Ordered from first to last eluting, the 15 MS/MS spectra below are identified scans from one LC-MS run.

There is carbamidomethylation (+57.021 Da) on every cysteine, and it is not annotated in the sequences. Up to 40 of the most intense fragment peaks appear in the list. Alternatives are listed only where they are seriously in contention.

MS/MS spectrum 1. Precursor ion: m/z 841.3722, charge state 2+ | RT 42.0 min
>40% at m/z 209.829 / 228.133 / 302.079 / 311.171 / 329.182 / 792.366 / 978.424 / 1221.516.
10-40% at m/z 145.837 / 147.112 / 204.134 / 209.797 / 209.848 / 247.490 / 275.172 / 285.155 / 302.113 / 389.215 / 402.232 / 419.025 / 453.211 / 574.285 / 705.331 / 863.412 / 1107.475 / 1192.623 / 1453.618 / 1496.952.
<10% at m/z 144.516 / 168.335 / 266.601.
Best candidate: INTMNEDASMNANAGK isolated at M+1
Assignment confidence: 0.99
Other contenders: none close
Explained intensity: 66%
Cleavages seen: 13 of 15
Neutral mass: 1680.730 Da (M+1 peak)
Explained peaks: 147.112 y(1) | 204.134 y(2) | 275.172 y(3) | 389.215 y(4) | 574.285 y(6) | 705.331 y(7) | 792.366 y(8) | 863.412 y(9) | 978.424 y(10) | 1107.475 y(11) | 1221.516 y(12) | 1453.618 y(14) | 228.133 b(2) | 329.182 b(3) | 311.171 b(3)-H2O

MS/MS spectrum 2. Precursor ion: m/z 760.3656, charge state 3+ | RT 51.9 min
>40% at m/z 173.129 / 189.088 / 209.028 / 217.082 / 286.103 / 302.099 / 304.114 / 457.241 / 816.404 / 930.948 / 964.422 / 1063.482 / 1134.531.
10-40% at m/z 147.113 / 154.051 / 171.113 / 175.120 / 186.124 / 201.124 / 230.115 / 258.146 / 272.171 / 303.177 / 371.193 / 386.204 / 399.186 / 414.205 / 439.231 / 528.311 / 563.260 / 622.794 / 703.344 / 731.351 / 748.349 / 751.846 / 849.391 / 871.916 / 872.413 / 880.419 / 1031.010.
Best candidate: SESITQGLVQTHESSTNTTEK isolated at M+2
Assignment confidence: 0.90
Other contenders: none close
Explained intensity: 55%
Cleavages seen: 6 of 20
Neutral mass: 2278.075 Da (M+2 peak)
Explained peaks: 147.113 y(1) | 731.351 y(13)²⁺ | 880.419 y(16)²⁺ | 930.948 y(17)²⁺ | 1031.010 y(19)²⁺ | 217.082 b(2) | 304.114 b(3) | 816.404 b(8) | 258.146 y(2)-H2O | 849.391 y(8)-H2O | 871.916 y(16)-NH3²⁺ | 286.103 b(3)-H2O | 399.186 b(4)-H2O | 189.088 a(2) | 171.113 internal GL | 173.129 internal SI-CO | 201.124 internal SI | 230.115 internal TQ | 872.413 y(16)-NH3²⁺ isotope

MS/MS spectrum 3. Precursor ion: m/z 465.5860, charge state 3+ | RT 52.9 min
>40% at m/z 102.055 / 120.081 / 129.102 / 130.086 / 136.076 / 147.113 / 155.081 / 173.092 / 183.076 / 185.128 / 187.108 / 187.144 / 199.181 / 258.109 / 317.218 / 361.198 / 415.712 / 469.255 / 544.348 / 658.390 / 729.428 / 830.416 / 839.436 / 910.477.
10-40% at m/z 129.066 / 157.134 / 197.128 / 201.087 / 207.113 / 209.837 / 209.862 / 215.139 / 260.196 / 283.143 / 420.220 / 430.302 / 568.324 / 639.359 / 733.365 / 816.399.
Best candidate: AGELIAAEAGHNLK isolated at M+1
Assignment confidence: 0.99
Other contenders: none close
Explained intensity: 29%
Cleavages seen: 8 of 13
Neutral mass: 1393.736 Da (M+1 peak)
Explained peaks: 147.113 y(1) | 260.196 y(2) | 568.324 y(5) | 639.359 y(6) | 839.436 y(8) | 420.220 y(8)²⁺ | 910.477 y(9) | 129.066 b(2) | 258.109 b(3) | 129.102 y(1)-H2O | 130.086 y(1)-NH3 | 102.055 immonium E

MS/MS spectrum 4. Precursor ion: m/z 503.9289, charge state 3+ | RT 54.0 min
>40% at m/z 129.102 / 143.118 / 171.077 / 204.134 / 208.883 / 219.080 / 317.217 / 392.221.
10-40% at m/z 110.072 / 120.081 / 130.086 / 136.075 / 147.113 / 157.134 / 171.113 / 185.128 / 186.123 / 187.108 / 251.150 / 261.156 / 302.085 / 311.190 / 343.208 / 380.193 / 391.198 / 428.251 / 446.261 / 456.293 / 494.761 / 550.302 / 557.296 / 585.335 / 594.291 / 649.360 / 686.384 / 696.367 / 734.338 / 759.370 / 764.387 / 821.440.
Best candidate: GLLHEVDGNQEIGK isolated at M+1
Assignment confidence: 0.99
Other contenders: none close
Explained intensity: 51%
Cleavages seen: 8 of 13
Neutral mass: 1508.765 Da (M+1 peak)
Explained peaks: 147.113 y(1) | 204.134 y(2) | 317.217 y(3) | 446.261 y(4) | 171.113 b(2) | 550.302 b(5) | 649.360 b(6) | 764.387 b(7) | 129.102 y(1)-H2O | 130.086 y(1)-NH3 | 186.123 y(2)-H2O | 187.108 y(2)-NH3 | 428.251 y(4)-H2O | 557.296 y(5)-NH3 | 143.118 a(2) | 251.150 internal LH | 380.193 internal LHE | 110.072 immonium H

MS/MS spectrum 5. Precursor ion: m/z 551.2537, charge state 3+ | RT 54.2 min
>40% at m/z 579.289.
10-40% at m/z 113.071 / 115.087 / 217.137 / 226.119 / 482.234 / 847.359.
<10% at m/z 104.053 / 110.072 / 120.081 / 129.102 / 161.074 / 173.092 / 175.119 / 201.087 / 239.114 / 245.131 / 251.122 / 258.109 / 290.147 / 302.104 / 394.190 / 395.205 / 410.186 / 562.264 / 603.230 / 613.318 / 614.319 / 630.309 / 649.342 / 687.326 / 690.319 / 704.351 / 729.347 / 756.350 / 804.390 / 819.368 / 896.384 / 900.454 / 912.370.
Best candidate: MLTHFGCPQPSGYR isolated at M+1
Assignment confidence: 0.99
Other contenders: none close
Explained intensity: 67%
Cleavages seen: 8 of 13
Neutral mass: 1650.739 Da (M+1 peak)
Explained peaks: 175.119 y(1) | 395.205 y(3) | 482.234 y(4) | 579.289 y(5) | 290.147 y(5)²⁺ | 804.390 y(7) | 245.131 b(2) | 630.309 b(5) | 687.326 b(6) | 847.359 b(7) | 562.264 y(5)-NH3 | 690.319 y(6)-NH3 | 394.190 y(7)-NH3²⁺ | 217.137 a(2) | 819.368 a(7) | 226.119 internal PQ | 239.114 internal TH | 104.053 immonium M | 110.072 immonium H | 120.081 immonium F

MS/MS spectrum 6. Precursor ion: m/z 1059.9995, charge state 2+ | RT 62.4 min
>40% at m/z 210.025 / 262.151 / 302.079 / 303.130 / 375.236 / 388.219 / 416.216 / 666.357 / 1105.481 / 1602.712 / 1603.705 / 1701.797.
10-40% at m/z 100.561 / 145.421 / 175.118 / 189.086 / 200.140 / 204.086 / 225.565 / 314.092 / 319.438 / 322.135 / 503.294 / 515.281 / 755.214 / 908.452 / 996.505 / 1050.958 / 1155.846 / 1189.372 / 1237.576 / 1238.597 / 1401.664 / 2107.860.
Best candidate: TSNIVSDYNQSNQYQISR isolated at M+2
Assignment confidence: 0.99
Other contenders: none close
Explained intensity: 71%
Cleavages seen: 11 of 17
Neutral mass: 2117.984 Da (M+2 peak)
Explained peaks: 175.118 y(1) | 262.151 y(2) | 375.236 y(3) | 503.294 y(4) | 666.357 y(5) | 908.452 y(7) | 1237.576 y(10) | 1602.712 y(13) | 1701.797 y(14) | 189.086 b(2) | 303.130 b(3) | 416.216 b(4) | 515.281 b(5) | 1105.481 b(10)-NH3 | 388.219 a(4) | 1603.705 y(13) isotope

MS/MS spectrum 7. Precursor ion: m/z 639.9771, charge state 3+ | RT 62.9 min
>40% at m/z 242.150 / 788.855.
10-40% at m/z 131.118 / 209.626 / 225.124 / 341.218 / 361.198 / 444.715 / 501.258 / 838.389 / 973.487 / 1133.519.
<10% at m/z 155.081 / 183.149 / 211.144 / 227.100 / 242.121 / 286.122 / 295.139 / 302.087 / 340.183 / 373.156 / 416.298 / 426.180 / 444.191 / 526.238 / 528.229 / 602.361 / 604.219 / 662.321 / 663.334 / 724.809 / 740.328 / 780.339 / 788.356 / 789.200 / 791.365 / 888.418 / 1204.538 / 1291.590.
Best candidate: LQVPGMSACPNCGELRK isolated at M+1
Assignment confidence: 0.99
Other contenders: none close
Explained intensity: 64%
Cleavages seen: 8 of 16
Neutral mass: 1916.909 Da (M+1 peak)
Explained peaks: 416.298 y(3) | 602.361 y(5) | 973.487 y(8) | 1133.519 y(9) | 1291.590 y(11) | 740.328 y(13)²⁺ | 788.855 y(14)²⁺ | 526.238 y(14)³⁺ | 838.389 y(15)²⁺ | 242.150 b(2) | 341.218 b(3) | 780.339 y(14)-NH3²⁺ | 225.124 b(2)-NH3 | 155.081 internal PG | 286.122 internal PGM | 373.156 internal PGMS | 444.191 internal PGMSA | 604.219 internal PGMSAC

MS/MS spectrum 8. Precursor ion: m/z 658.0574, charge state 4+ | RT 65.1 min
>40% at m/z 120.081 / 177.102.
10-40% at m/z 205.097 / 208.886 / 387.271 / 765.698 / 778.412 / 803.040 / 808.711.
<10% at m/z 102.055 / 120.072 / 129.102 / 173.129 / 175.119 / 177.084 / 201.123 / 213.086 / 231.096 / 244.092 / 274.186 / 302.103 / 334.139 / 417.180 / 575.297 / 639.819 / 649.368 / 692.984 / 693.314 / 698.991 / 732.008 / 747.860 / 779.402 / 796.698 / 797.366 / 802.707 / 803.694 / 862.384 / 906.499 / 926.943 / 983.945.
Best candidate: GFETVQDKNDSEENEKEFDIVR isolated at M+1
Assignment confidence: 0.98
Other contenders: none close
Explained intensity: 81%
Cleavages seen: 15 of 21
Neutral mass: 2628.200 Da (M+1 peak)
Explained peaks: 175.119 y(1) | 274.186 y(2) | 387.271 y(3) | 649.368 y(5) | 778.412 y(6) | 906.499 y(7) | 575.297 y(9)²⁺ | 639.819 y(10)²⁺ | 747.860 y(12)²⁺ | 862.384 y(14)²⁺ | 983.945 y(16)²⁺ | 698.991 y(17)³⁺ | 732.008 y(18)³⁺ | 765.698 y(19)³⁺ | 808.711 y(20)³⁺ | 205.097 b(2) | 334.139 b(3) | 417.180 b(4)-H2O | 177.102 a(2) | 173.129 internal TV-CO | 201.123 internal TV | 213.086 internal ET-H2O | 231.096 internal ET | 244.092 internal QD | 102.055 immonium E | 120.081 immonium F

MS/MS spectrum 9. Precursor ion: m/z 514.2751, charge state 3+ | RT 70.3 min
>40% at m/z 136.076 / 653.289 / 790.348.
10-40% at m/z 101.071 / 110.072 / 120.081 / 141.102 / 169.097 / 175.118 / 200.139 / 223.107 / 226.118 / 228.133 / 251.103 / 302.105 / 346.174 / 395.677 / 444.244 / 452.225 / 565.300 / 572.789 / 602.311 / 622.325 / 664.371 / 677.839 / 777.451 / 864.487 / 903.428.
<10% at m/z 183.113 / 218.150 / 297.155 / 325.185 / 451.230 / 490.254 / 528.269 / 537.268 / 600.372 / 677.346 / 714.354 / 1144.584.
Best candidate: APQVAGIIHSDFER isolated at M+1
Assignment confidence: 0.90
Other contenders: none close
Explained intensity: 56%
Cleavages seen: 10 of 13
Neutral mass: 1539.803 Da (M+1 peak)
Explained peaks: 175.118 y(1) | 451.230 y(3) | 226.118 y(3)²⁺ | 653.289 y(5) | 790.348 y(6) | 395.677 y(6)²⁺ | 903.428 y(7) | 452.225 y(7)²⁺ | 537.268 y(9)²⁺ | 1144.584 y(10) | 572.789 y(10)²⁺ | 622.325 y(11)²⁺ | 490.254 y(13)³⁺ | 169.097 b(2) | 297.155 b(3) | 528.269 y(9)-H2O²⁺ | 677.346 y(12)-H2O²⁺ | 677.839 y(12)-NH3²⁺ | 141.102 a(2) | 200.139 internal QV-CO | 228.133 internal QV | 325.185 internal PQV | 101.071 immonium Q | 110.072 immonium H | 120.081 immonium F

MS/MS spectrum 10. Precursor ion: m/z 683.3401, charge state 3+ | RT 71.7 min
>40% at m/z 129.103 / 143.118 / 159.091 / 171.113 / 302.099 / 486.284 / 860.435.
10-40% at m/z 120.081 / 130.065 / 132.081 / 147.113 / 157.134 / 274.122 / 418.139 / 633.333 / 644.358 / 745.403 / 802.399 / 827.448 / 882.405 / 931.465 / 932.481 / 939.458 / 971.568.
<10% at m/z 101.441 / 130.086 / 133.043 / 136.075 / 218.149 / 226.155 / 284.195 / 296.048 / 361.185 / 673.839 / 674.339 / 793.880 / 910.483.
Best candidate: VAICEQMEDPKLAQGMVK isolated at M+1
Assignment confidence: 0.90
Other contenders: none close
Explained intensity: 46%
Cleavages seen: 7 of 17
Neutral mass: 2046.998 Da (M+1 peak)
Explained peaks: 147.113 y(1) | 633.333 y(6) | 971.568 y(9) | 486.284 y(9)²⁺ | 673.839 y(12)²⁺ | 802.399 y(14)²⁺ | 882.405 y(15)²⁺ | 171.113 b(2) | 284.195 b(3) | 129.103 y(1)-H2O | 130.086 y(1)-NH3 | 793.880 y(14)-NH3²⁺ | 143.118 a(2) | 418.139 internal CEQ | 133.043 immonium C(cam) | 674.339 y(12)²⁺ isotope

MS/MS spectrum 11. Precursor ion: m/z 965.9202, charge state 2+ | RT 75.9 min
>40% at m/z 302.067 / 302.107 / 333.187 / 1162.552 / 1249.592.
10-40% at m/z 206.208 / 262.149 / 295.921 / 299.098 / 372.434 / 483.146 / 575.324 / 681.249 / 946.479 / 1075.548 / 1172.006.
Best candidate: DNSSNYSSEELEEIASR isolated at M+1
Assignment confidence: 0.90
Other contenders: none close
Explained intensity: 68%
Cleavages seen: 7 of 16
Neutral mass: 1929.826 Da (M+1 peak)
Explained peaks: 262.149 y(2) | 333.187 y(3) | 575.324 y(5) | 946.479 y(8) | 1075.548 y(9) | 1162.552 y(10) | 1249.592 y(11) | 681.249 b(6) | 299.098 b(3)-H2O

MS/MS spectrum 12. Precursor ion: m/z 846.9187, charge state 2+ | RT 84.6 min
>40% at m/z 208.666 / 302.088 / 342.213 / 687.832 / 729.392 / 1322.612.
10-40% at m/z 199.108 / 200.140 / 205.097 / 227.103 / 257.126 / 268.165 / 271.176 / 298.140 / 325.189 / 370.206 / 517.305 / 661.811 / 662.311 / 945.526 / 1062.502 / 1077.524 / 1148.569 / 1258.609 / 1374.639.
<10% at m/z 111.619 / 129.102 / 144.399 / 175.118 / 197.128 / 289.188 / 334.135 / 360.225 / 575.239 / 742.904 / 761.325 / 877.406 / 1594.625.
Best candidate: FGLPEATDEQMIAAAK isolated at M+1
Assignment confidence: 0.90
Other contenders: none close
Explained intensity: 32%
Cleavages seen: 6 of 15
Neutral mass: 1691.823 Da (M+1 peak)
Explained peaks: 289.188 y(3) | 360.225 y(4) | 1077.524 y(10) | 1148.569 y(11) | 1374.639 y(13) | 687.832 y(13)²⁺ | 205.097 b(2) | 129.102 y(1)-H2O | 200.140 y(2)-H2O | 271.176 y(3)-H2O | 342.213 y(4)-H2O

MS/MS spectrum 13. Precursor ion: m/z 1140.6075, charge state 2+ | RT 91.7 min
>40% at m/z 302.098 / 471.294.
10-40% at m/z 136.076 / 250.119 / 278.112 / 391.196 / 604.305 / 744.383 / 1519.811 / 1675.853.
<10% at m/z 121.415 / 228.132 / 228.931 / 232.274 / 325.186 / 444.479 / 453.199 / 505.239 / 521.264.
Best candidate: NYINVGVATDTDKGLFVPNIK isolated at M+2
Assignment confidence: 0.90
Other contenders: none close
Explained intensity: 62%
Cleavages seen: 5 of 20
Neutral mass: 2279.200 Da (M+2 peak)
Explained peaks: 471.294 y(4) | 278.112 b(2) | 391.196 b(3) | 505.239 b(4) | 604.305 b(5) | 250.119 a(2) | 228.132 internal IN | 325.186 internal PNI | 136.076 immonium Y

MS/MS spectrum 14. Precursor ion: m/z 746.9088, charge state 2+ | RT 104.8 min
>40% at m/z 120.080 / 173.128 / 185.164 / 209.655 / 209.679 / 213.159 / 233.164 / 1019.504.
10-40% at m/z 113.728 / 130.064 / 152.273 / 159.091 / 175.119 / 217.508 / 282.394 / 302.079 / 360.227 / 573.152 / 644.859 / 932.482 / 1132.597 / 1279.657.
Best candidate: LVFLSEEIGELSR isolated at M+1
Assignment confidence: 0.90
Other contenders: none close
Explained intensity: 51%
Cleavages seen: 5 of 12
Neutral mass: 1491.803 Da (M+1 peak)
Explained peaks: 175.119 y(1) | 932.482 y(8) | 1019.504 y(9) | 1132.597 y(10) | 1279.657 y(11) | 213.159 b(2) | 360.227 b(3) | 185.164 a(2) | 120.080 immonium F

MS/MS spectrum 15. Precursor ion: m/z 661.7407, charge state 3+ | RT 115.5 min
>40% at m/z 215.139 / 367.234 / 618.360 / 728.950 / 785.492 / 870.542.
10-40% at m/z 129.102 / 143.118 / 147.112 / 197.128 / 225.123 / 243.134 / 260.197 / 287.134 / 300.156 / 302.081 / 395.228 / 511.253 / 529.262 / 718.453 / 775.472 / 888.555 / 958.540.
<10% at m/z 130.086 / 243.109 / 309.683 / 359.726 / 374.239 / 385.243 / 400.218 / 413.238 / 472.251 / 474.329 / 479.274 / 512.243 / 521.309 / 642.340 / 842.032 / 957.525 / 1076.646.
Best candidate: ELGIITRPTIIGPFTLLK isolated at M+1
Assignment confidence: 0.99
Other contenders: none close
Explained intensity: 60%
Cleavages seen: 10 of 17
Neutral mass: 1982.200 Da (M+1 peak)
Explained peaks: 147.112 y(1) | 260.197 y(2) | 474.329 y(4) | 718.453 y(6) | 359.726 y(6)²⁺ | 775.472 y(7) | 888.555 y(8) | 728.950 y(13)²⁺ | 785.492 y(14)²⁺ | 842.032 y(15)²⁺ | 870.542 y(16)²⁺ | 243.134 b(2) | 300.156 b(3) | 413.238 b(4) | 129.102 y(1)-H2O | 130.086 y(1)-NH3 | 225.123 b(2)-H2O | 395.228 b(4)-H2O | 1076.646 b(10)-H2O | 215.139 a(2) | 385.243 a(4)

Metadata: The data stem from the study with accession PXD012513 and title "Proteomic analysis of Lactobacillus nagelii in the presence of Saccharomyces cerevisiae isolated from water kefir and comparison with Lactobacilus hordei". Label-free proteomics of water kefir lactic acid bacteria (Lactobacillus nagelii and Lactobacillus hordei) grown alone or in co-culture with Saccharomyces cerevisiae, to predict metabolic exchange between bacteria and yeast. Cultures were grown in water kefir medium for 10 h in triplicate; this dataset holds a single-culture L. hordei run. The sample: organism: Liquorilactobacillus hordei; strain: TMW 1.1822; material: whole culture cells; treatment: none (single culture); time: 10 hour; medium: water kefir medium. The proteins had been digested by trypsin. Instrument: Q Exactive HF; fragmentation: HCD.